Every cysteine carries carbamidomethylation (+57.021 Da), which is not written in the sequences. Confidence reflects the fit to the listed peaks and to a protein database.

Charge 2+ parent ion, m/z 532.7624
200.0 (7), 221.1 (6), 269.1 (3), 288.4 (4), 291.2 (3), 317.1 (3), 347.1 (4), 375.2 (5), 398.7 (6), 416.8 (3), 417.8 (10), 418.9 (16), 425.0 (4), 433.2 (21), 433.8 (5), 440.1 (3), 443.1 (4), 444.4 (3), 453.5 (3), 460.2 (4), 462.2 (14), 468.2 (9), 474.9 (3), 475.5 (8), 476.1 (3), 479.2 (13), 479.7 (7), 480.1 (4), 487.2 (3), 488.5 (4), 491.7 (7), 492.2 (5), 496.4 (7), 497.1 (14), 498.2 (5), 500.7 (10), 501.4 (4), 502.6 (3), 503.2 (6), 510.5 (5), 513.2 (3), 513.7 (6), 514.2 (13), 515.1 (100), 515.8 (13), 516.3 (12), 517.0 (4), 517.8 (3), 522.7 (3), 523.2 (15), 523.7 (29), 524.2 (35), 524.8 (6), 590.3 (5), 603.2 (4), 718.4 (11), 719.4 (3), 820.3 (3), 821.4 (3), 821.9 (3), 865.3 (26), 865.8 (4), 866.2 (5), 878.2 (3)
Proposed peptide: AQM(ox)QQSSLR - near certain
Modified residues: oxidation on M3
Molecular formula: C41H73N15O16S
Calculated monoisotopic mass: 1063.5080 Da
Share of listed intensity explained: 25%
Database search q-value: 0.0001
Observed mass: 1063.510 Da
Annotated peaks:
mz,ion
200.0,b2
347.1,b3
375.2,y3
433.2,y7^2+
462.2,y4
497.1,y8^2+
523.7,parent-H2O^2+
590.3,y5
603.2,b5
718.4,y6
719.4,y6 iso1
865.3,y7

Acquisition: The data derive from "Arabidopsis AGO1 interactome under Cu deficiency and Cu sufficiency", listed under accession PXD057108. Biological source: Arabidopsis thaliana. Sample conditions: strain: Col-0; material: seedlings; time: 12 days growth; extract: Strep-Tactin affinity purification of TST-AGO1 complexes. Proteins were cut into peptides with trypsin. Instrument used: Orbitrap Fusion. Fragmentation used: CID. MS2 resolution: low (0.5 m/z tolerance).